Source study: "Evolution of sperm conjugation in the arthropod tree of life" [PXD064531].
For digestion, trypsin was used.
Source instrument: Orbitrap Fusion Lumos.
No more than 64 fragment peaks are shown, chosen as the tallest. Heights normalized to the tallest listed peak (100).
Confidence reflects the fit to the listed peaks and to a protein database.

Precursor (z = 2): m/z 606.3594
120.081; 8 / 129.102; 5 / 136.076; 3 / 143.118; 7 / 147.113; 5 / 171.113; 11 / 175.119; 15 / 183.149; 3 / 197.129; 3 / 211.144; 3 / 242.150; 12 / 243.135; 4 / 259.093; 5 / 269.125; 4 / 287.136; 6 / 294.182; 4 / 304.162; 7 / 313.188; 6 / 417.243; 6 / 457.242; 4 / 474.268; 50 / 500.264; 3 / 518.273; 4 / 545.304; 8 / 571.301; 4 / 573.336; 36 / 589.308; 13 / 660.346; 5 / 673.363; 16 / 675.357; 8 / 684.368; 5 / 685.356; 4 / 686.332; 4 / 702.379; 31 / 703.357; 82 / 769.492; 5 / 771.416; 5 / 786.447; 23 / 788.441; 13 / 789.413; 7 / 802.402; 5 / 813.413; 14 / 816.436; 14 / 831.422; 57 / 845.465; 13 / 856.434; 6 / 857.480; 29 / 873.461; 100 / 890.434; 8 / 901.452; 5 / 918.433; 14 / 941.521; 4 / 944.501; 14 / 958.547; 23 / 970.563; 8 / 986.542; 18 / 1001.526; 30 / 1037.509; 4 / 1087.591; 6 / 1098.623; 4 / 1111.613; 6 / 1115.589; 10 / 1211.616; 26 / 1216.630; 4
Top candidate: LGALAIQAAVER, probability 99%
Theoretical neutral mass: 1210.7034 Da | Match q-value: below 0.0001 | Measured neutral mass: 1210.704 Da
Marked peaks: y1 (175.119); y2 (304.162); y4 (474.268); y5 (545.304); y6 (673.363); y7 (786.447); y8 (857.480); y9 (970.563); y11 (1098.623); b2 (171.113); b3 (242.150); y2-17 (287.136); y4-17 (457.242); a2 (143.118); int AIQ (313.188)
Likely interfering peptide: RPYTANLGLEEVGIER [z=3] - y3 (417.243); b4 (518.273); y5 (573.336); b5 (589.308); y6 (702.379); b6 (703.357); b7 (816.436); y7 (831.422); b8 (873.461); y8 (944.501); b9 (986.542); y9 (1001.526); b10 (1115.589)